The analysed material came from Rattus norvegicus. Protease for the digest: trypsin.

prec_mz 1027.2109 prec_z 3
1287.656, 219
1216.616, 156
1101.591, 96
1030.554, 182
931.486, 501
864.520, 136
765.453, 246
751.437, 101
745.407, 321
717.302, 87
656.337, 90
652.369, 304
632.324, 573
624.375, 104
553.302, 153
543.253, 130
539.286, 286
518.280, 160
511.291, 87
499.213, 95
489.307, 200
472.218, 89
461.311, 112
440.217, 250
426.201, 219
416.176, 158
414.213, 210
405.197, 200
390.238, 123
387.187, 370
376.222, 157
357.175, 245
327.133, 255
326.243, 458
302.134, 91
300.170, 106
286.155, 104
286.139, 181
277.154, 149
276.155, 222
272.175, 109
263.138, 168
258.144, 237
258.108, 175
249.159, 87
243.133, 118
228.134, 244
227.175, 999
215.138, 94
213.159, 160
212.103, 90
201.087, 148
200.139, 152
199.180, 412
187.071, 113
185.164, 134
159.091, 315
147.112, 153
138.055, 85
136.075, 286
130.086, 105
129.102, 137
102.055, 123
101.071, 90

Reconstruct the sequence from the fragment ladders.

For precursor m/z 1027.2109 and charge 3+: neutral mass 3078.611 Da.

y series | from C-terminus | start H2O + H+ (19.018):
y1 147.112: +128.094 = K
y2 276.155: +129.043 = E
y3 405.197: +129.042 = E
y4 518.280: +113.083 = L/I
y5 632.324: +114.044 = N
y6 745.407: +113.083 = L/I
y7 931.486: +186.079 = W
y8 1030.554: +99.068 = V
y9 1101.591: +71.037 = A
y10 1216.616: +115.025 = D
y11 1287.656: +71.040 = A
From the final y ion to the full peptide (MH+): 1791.96 = an unread stretch

b series (read from the N-terminus; start 1.007, a proton):
b2 227.175: +226.168 = a gap consistent with L/I + L/I
b3 326.243: +99.068 = V
b4 489.307: +163.064 = Y
b5 652.369: +163.062 = Y
b6 765.453: +113.084 = L/I
b7 864.520: +99.067 = V

Joining the ladders at b 864.520 and y 1287.656: 928.45 = an unread stretch

Combined: [gap 226.168]VYYLV[gap 928.45]ADAVWLNLEEK. These steps give only the mass of each gap. Read L as L or I.

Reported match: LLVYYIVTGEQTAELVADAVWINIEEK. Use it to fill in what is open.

226.168 Da is LL, whose residues add up to 226.168.
928.45 Da is TGEQTAELV, whose residues add up to 928.450.
Total: 3078.617 Da calculated, 3078.611 Da from the precursor.

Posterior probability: 0.99
Annotated peaks:
ion	m/z
b2	227.175
y5	632.324
y7	931.486
b3	326.243
a2	199.180
y3-H2O	387.187
y6	745.407
imm. W	159.091
b5	652.369
imm. Y	136.075
LVYY internal	539.286
YY internal	327.133
YYI internal	440.217
b6	765.453
NIE internal	357.175
IN internal	228.134
y2-H2O	258.144
y2	276.155
y11	1287.656
VYY internal	426.201
WIN internal	414.213
b4	489.307
y3	405.197
y8	1030.554
VAD internal	286.139
EQ internal	258.108
VY internal	263.138
y4	518.280
LV internal	213.159
TGEQ internal	416.176
LVY internal	376.222
y10	1216.616
y1	147.112
IN-CO internal	200.139
YI internal	277.154
AE internal	201.087
y1-H2O	129.102
b7	864.520
LV-CO internal	185.164
imm. E	102.055
EL internal	243.133
GE internal	187.071
a4	461.311
WI-CO internal	272.175
WI internal	300.170
y1-NH3	130.086
VW internal	286.155
a5	624.375
y9	1101.591
EL-CO internal	215.138
TAE internal	302.134
imm. Q	101.071
DAVW internal	472.218
YI-CO internal	249.159